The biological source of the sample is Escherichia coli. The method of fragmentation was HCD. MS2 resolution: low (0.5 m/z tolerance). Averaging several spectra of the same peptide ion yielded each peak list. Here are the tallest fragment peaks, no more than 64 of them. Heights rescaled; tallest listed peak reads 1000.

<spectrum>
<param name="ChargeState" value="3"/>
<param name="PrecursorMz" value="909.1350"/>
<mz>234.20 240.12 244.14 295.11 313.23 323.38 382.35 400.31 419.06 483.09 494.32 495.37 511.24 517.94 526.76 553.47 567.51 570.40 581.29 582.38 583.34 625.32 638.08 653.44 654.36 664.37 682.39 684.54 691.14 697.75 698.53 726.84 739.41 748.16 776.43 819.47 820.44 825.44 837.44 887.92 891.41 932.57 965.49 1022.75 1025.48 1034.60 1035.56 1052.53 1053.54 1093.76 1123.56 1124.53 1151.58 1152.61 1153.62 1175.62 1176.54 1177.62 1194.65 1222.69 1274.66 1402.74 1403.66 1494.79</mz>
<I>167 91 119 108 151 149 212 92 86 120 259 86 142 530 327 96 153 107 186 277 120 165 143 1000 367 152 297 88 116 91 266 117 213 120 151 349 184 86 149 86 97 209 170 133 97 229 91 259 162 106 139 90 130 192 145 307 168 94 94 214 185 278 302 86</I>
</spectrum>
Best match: SRAPVAAPSQSVATGAVNEIHTSPYSK
Reliability: very high, 99%
Formula: C117H189N35O40; Bond coverage: 18 of 26; Source protein: Sulfite reductase [NADPH] flavoprotein alpha-component (cysJ, P38038); Location: 207-233; Taxon: Escherichia coli; Residues the ladder does not order: S1-R2, A3-V5, P8-Q10, N18-E19, P24-Y25, S26-K27
Fragment assignments: {"653.44": "b7", "517.94": "b11-18(2+) or b17(3+)", "654.36": "b7 iso1", "819.47": "y7", "526.76": "b11(2+)", "1175.62": "y10", "1403.66": "y13 iso1", "682.39": "y6", "1402.74": "y13", "582.38": "b6", "494.32": "y4", "1052.53": "b11", "1034.60": "b11-18", "1222.69": "b13", "932.57": "y8", "581.29": "y5", "1274.66": "y11", "965.49": "b10", "1176.54": "y10 iso1", "234.20": "y2", "1053.54": "b11 iso1", "664.37": "y6-18", "837.44": "b9 or y16(2+)", "638.08": "y11(2+)", "511.24": "b5", "1022.75": "b21(2+)", "1151.58": "b12", "583.34": "b6 iso1", "244.14": "b2", "691.14": "b15(2+)", "495.37": "y4 iso1"}